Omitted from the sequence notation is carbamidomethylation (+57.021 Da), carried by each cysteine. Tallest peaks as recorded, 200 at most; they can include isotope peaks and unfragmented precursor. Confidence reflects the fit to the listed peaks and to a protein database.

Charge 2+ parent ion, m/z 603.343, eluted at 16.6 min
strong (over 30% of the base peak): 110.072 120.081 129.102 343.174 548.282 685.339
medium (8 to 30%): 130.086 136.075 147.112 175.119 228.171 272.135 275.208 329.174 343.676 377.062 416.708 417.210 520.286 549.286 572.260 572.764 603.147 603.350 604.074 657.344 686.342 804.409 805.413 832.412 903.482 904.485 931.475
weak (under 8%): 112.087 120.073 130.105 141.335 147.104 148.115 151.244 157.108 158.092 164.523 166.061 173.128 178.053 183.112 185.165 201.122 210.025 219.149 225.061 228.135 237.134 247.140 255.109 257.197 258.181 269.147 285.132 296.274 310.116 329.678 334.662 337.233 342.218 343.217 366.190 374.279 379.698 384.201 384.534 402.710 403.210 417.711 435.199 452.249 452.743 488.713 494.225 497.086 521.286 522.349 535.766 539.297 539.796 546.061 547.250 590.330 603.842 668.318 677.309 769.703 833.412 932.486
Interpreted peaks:
110.072  H immonium
112.087  R-NH3 immonium
120.081  F immonium
129.102  y1-H2O
130.086  y1-NH3
130.105  y1-H2O M+1
136.075  Y immonium
147.112  y1
148.115  y1 M+1
228.171  internal-VK
255.109  b2-NH3
257.197  y2-H2O
258.181  y2-NH3
272.135  b2
275.208  y2
285.132  internal-HF
334.662  b5-NH3 2+
343.174  b5 2+
343.676  b5 2+ M+1
374.279  y3
384.201  internal-HFV
416.708  b6 2+
417.210  b6 2+ M+1
417.711  b6 2+ M+2
435.199  b3
520.286  a4
521.286  a4 M+1
548.282  b4
549.286  b4 M+1
657.344  a5
668.318  b5-NH3
685.339  b5
686.342  b5 M+1
804.409  a6
805.413  a6 M+1
832.412  b6
833.412  b6 M+1
903.482  a7
904.485  a7 M+1
931.475  b7
932.486  b7 M+1
Top hit: RDYLHFVKK
Certainty: very high
Molecular formula: C57H88N16O13
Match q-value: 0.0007

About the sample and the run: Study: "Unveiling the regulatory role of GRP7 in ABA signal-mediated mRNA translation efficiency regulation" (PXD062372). Derived from Arabidopsis thaliana. The study examines how abscisic acid signalling regulates mRNA translation efficiency in Arabidopsis through the RNA-binding proteins GRP7 and GRP8. In this proteomics part, FLAG-tagged ribosomal protein eL18 was immunoprecipitated from transgenic seedlings to identify ribosome-associated proteins, with wild-type Col-0 seedlings as the negative control. Sample details: material: seedlings, 3 days old; strain: Col-0; genotype: pACTIN2::FLAG-eL18y transgenic; extract: anti-FLAG immunoprecipitate; method: in-gel digest, nanoLC-MS/MS Q Exactive. For digestion, trypsin was used. The spectra were recorded with HCD fragmentation.